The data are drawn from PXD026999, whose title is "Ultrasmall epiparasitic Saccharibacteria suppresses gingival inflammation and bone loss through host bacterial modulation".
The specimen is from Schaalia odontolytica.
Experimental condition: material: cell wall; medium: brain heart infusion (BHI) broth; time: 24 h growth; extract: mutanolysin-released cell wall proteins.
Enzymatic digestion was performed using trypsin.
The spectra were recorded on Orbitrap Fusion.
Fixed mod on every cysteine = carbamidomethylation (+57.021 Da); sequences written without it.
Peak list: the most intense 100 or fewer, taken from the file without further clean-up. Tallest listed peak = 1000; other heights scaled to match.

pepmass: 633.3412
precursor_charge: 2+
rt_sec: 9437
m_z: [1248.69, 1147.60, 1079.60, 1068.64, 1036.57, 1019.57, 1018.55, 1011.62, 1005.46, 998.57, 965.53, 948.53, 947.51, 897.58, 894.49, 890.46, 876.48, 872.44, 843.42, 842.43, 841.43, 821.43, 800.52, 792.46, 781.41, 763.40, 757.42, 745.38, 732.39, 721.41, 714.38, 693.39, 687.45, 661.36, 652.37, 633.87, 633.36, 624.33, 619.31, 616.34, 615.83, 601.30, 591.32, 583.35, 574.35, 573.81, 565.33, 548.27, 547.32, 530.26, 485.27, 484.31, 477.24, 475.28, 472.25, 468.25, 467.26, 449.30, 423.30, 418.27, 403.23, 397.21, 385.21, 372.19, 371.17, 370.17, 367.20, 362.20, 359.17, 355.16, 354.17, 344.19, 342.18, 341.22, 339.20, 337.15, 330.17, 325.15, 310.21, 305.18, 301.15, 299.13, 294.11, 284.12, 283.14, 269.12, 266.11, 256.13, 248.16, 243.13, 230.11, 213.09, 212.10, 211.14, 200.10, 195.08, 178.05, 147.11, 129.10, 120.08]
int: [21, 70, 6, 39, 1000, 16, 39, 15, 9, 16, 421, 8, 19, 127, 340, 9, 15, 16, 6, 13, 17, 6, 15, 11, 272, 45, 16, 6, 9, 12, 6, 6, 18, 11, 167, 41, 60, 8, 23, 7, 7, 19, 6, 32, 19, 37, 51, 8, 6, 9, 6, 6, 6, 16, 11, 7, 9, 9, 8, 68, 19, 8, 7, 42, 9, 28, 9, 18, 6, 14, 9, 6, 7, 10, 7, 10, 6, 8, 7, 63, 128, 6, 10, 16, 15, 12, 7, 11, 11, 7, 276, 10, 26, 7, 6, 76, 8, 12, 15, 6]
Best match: TQAALESFLGTK
Chance of being right: 0.99
Modified residues: none
Molecular formula: C56H92N14O19
Source protein: Large ribosomal subunit protein uL4 (rplD, A0A0V8RY58)
Order not fixed by the main ion series: T1-Q2
Marked peaks: 147.11 y1 | 248.16 y2 | 305.18 y3 | 418.27 y4 | 565.33 y5 | 652.37 y6 | 781.41 y7 | 894.49 y8 | 965.53 y9 | 1036.57 y10 | 230.11 b2 | 301.15 b3 | 372.19 b4 | 485.27 b5 | 129.10 y1-H2O | 547.32 y5-H2O | 763.40 y7-H2O | 876.48 y8-H2O | 947.51 y9-H2O | 1018.55 y10-H2O | 1147.60 y11-NH3 | 573.81 y11-H2O(2+) | 212.10 b2-H2O | 213.09 b2-NH3 | 283.14 b3-H2O | 284.12 b3-NH3 | 354.17 b4-H2O | 355.16 b4-NH3 | 467.26 b5-H2O | 468.25 b5-NH3 | 344.19 a4 | 624.33 prec-H2O(2+) | 200.10 int. QA | 243.13 int. LE | 330.17 int. LES | 385.21 int. AALE | 477.24 int. LESF | 120.08 Imm-F